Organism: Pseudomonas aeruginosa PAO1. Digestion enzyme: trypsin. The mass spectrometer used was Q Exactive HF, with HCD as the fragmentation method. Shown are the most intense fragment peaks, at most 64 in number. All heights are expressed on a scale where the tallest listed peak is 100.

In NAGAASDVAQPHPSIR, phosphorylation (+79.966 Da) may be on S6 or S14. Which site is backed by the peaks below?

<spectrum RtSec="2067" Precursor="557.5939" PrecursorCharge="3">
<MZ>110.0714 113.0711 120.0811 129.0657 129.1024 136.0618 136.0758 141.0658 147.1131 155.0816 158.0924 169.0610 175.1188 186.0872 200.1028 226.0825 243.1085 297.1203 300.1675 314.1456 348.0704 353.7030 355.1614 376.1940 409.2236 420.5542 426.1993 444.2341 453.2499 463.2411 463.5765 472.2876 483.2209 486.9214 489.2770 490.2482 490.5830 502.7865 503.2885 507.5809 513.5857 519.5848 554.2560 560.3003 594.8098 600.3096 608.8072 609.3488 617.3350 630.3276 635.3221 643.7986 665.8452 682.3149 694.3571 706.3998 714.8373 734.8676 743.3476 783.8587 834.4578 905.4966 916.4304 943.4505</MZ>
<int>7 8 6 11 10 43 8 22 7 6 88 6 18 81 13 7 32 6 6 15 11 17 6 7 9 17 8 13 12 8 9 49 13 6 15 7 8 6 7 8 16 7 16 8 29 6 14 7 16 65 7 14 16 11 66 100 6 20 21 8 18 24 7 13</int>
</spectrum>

Localization to S6 is in line with y4 at 472.2876, y6 at 706.3998 and y8 at 905.4966; localization to S14 is not. The modification is on S6: NAGAAS(+79.97)DVAQPHPSIR.

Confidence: high
Labelled peaks:
- 110.0714: Imm-H
- 129.0657: internal AG
- 158.0924: a2
- 169.0610: b2-NH3
- 175.1188: y1
- 186.0872: b2
- 200.1028: internal AQ
- 226.0825: b3-NH3
- 243.1085: b3
- 297.1203: b4-NH3
- 314.1456: b4
- 353.7030: y6++
- 409.2236: y7-NH3++
- 453.2499: y8++
- 472.2876: y4
- 502.7865: y9++
- 503.2885: y9++ isotope
- 560.3003: y10++
- 594.8098: y11-H3PO4++
- 609.3488: y5
- 630.3276: y12-H3PO4++
- 643.7986: y11++
- 665.8452: y13-H3PO4++
- 694.3571: y14-H3PO4++
- 706.3998: y6
- 714.8373: y13++
- 743.3476: y14++
- 834.4578: y7
- 905.4966: y8
Further peaks fit a co-eluting peptide: INSAKDDAAGLQISNR [z=3] - y3 376.1940, y4 489.2770, y5 617.3350, b10 943.4505